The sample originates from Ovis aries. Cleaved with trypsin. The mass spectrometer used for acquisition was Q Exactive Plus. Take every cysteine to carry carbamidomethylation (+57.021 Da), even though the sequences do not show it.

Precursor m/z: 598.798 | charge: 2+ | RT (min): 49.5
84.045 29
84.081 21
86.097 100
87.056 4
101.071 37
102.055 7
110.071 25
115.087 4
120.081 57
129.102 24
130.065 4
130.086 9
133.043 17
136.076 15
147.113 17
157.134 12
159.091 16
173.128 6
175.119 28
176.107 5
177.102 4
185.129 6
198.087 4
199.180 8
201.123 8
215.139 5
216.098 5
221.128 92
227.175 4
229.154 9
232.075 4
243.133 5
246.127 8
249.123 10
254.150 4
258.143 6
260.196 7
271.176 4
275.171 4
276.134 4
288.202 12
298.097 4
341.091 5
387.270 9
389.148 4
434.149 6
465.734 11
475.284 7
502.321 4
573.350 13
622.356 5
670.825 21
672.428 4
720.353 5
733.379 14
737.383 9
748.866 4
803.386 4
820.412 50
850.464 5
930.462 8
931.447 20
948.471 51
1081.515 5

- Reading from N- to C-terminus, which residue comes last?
  R, arginine.

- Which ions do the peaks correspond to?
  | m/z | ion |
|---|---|
| 175.119 | y1 +R |
| 288.202 | y2 +L |
| 387.270 | y3 +V |
| 573.350 | y4 +W |
| 733.379 | y5 +C |
| 820.412 | y6 +S |
| 948.471 | y7 +Q |
| 249.123 | b2 +TF |
| 271.176 | y2-17 |
| 803.386 | y6-17 |
| 930.462 | y7-18 |
| 931.447 | y7-17 |
| 465.734 | y7-18^2+ |
| 221.128 | a2 |
| 198.087 | int(QS-18) |
| 216.098 | int(QS) |
| 276.134 | int(FQ) |
| 434.149 | int(SCW) |
| 84.045 | imm(Q-17) |
| 86.097 | imm(L/I) |
| 101.071 | imm(Q) |
| 120.081 | imm(F) |
| 133.043 | imm(C(cam)) |
| 159.091 | imm(W) |

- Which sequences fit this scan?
    TFQSCWVLR (99%)
Likely also present: IACLDFSLQK (2+, m/z 597.81): y1 147.113, b2 185.129, y2 275.171, y4 475.284, y5 622.356, y6 737.383, y7 850.464